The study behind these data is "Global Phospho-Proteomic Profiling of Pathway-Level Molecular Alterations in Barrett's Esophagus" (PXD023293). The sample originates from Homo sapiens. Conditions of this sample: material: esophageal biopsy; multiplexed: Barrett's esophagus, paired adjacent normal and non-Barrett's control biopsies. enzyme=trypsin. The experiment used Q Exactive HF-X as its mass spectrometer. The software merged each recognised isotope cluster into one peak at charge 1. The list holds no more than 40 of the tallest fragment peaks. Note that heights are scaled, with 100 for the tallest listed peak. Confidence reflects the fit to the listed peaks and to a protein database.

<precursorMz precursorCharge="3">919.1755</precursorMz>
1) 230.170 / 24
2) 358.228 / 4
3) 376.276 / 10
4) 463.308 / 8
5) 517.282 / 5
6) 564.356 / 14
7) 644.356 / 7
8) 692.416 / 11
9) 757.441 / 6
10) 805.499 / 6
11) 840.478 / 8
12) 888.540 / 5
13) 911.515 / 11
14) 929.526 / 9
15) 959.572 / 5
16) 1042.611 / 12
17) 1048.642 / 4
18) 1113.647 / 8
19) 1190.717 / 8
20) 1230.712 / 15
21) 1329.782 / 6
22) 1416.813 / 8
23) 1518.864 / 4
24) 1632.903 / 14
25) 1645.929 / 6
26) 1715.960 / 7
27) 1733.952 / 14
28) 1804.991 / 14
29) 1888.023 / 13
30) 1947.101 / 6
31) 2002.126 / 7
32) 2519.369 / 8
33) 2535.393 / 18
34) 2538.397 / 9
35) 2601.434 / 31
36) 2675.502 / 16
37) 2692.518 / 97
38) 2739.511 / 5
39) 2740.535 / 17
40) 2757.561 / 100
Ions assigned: whole tag at 230.170; y1 at 376.276; y2 at 463.308; b3 at 517.282; y3 at 564.356; y4 at 692.416; y5 at 805.499; y6-CH4SO at 888.540; y7-CH4SO at 959.572; b7 at 1230.712; b8 at 1329.782; b9 at 1416.813
Peptide matches:
* [TMT6plex]-SAELNK[TMT6plex]EVSTNTAM[Oxidation]IQTSK[TMT6plex]	90%
Chemical formula: C108[13C]12H206N27[15N]3O40S
Calculated monoisotopic mass: 2754.5042 Da
Precursor mass error: +0.2 ppm
Matched intensity: 20%
Bond coverage: 9 of 18
From protein: Keratin, type I cytoskeletal 13 (KRT13, P13646)
Organism: Homo sapiens